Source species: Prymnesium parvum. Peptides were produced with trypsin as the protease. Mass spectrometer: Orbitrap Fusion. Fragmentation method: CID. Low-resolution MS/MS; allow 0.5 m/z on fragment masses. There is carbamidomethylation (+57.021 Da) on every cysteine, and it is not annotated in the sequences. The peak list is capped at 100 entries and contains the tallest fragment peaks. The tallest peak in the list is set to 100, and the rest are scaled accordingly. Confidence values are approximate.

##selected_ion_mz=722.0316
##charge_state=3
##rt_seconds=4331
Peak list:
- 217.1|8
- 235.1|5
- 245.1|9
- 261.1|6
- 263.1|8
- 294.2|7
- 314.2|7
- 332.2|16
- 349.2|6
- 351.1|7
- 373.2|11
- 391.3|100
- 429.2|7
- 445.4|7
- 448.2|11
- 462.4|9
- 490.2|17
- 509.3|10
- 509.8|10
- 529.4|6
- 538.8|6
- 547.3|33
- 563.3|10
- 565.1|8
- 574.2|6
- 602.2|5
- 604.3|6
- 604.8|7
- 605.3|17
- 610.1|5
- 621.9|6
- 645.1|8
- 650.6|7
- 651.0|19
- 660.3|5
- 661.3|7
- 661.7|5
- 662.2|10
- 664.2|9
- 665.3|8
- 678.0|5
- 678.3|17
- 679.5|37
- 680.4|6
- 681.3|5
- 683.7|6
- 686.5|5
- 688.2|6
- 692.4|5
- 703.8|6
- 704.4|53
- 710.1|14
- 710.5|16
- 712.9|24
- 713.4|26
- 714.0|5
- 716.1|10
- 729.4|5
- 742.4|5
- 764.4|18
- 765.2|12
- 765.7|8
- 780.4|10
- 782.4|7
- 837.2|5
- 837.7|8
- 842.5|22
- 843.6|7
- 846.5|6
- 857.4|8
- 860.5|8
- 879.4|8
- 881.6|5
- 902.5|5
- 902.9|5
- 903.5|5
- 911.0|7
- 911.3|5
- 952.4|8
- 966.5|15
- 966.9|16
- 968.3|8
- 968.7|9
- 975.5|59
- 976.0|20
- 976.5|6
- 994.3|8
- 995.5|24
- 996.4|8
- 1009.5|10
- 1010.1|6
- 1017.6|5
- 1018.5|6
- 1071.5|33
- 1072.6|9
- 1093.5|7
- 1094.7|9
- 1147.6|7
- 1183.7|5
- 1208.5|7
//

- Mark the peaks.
  - 261.1: y2
- 332.2: y3
- 445.4: y4
- 679.5: y6
- 842.5: y7
- 1093.5: y9
- 547.3: y9^2
- 1208.5: y10
- 605.3: y10^2
- 846.5: y14^2
- 911.0: y15^2
- 975.5: y16^2
- 651.0: y16^3
- 602.2: b5
- 1071.5: b9
- 662.2: b11^2
- 860.5: b14^2
- 1009.5: b17^2
- 966.5: y16-H2O^2
- 713.4: b6-NH3
- 490.2: y8^2 or b12-H2O^3
- 716.1: parent-H2O^3
- 680.4: y6 iso1
- 1072.6: b9 iso1

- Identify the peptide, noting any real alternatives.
  TIEEEKLIDNHYYAIANK
Certainty: 99%

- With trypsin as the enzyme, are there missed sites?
  1: after K6.

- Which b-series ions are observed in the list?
  b5, b9, b11, b14 and b17.

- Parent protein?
  Nucleoside-diphosphate kinase (AB1Y20_009877, A0AB34K7T1), residues 254 to 271.